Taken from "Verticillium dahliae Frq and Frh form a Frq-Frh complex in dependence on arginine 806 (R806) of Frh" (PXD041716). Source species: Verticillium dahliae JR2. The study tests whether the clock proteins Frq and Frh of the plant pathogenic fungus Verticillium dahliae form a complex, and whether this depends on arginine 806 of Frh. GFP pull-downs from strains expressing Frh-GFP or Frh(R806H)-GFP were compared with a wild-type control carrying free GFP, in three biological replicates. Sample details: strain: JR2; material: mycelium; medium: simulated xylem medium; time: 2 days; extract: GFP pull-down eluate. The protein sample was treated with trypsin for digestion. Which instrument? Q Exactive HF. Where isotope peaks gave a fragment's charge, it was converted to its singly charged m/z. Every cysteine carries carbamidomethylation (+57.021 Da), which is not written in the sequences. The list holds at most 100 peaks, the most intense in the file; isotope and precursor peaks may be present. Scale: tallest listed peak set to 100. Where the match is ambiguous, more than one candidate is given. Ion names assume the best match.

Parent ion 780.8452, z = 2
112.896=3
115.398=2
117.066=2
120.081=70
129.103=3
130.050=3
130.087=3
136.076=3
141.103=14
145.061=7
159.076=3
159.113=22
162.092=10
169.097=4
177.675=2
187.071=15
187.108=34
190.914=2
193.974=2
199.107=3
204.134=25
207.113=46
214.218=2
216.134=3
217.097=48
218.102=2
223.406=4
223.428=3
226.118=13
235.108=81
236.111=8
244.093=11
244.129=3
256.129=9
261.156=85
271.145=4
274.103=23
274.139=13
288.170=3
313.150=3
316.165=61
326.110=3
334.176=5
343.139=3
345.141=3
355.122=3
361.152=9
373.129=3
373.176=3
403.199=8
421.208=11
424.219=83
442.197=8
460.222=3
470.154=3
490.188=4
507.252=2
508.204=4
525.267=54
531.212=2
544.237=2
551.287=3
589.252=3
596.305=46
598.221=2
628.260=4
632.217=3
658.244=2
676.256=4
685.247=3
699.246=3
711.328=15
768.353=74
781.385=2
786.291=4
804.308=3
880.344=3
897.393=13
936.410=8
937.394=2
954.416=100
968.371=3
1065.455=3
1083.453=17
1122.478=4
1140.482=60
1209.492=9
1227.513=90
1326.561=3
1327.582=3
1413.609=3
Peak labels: none
Top hit: unidentified
Measured neutral mass: 1559.676 Da